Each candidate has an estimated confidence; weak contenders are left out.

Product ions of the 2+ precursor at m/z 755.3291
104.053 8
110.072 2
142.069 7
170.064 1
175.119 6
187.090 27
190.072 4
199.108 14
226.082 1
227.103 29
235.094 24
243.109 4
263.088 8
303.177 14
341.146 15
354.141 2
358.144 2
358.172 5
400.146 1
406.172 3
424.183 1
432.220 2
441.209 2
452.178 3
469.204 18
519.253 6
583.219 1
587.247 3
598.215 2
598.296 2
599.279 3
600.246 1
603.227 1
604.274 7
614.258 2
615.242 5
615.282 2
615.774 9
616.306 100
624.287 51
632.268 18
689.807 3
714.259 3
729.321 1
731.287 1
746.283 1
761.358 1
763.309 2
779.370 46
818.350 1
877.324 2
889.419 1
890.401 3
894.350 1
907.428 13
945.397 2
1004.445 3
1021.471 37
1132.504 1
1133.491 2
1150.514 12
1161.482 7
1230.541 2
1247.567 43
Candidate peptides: {"MMPENQYPSEQR": "99%"}
Calculated mass: 1508.6388 Da; Mass error: +3.2 ppm; Matched intensity: 85%; Bond coverage: 11 of 11; Protein match: ETS translocation variant 5 (ETV5, P41161); Position in protein: 206-217
What each peak is:
* 175.119 = y1
* 303.177 = y2
* 432.220 = y3
* 519.253 = y4
* 616.306 = y5
* 779.370 = y6
* 907.428 = y7
* 1021.471 = y8
* 1150.514 = y9
* 1247.567 = y10
* 624.287 = y10 2+
* 689.807 = y11 2+
* 263.088 = b2
* 603.227 = b5
* 731.287 = b6
* 894.350 = b7
* 598.296 = y5-H2O
* 599.279 = y5-NH3
* 761.358 = y6-H2O
* 889.419 = y7-H2O
* 890.401 = y7-NH3
* 1004.445 = y8-NH3
* 1132.504 = y9-H2O
* 1133.491 = y9-NH3
* 1230.541 = y10-NH3
* 615.282 = y10-H2O 2+
* 615.774 = y10-NH3 2+
* 714.259 = b6-NH3
* 877.324 = b7-NH3
* 235.094 = a2
* 199.108 = internal PE-CO
* 227.103 = internal PE
* 243.109 = internal NQ
* 341.146 = internal PEN
* 358.144 = internal MPE
* 406.172 = internal NQY
* 469.204 = internal PENQ
* 632.268 = internal PENQY
* 729.321 = internal PENQYP
* 104.053 = Imm-M

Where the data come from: The biological material was derived from Homo sapiens. Recorded for this sample: strain: U2OS; material: cells; method: Q Exactive HF. Digestion of the proteins employed trypsin. Peptide fragmentation: HCD.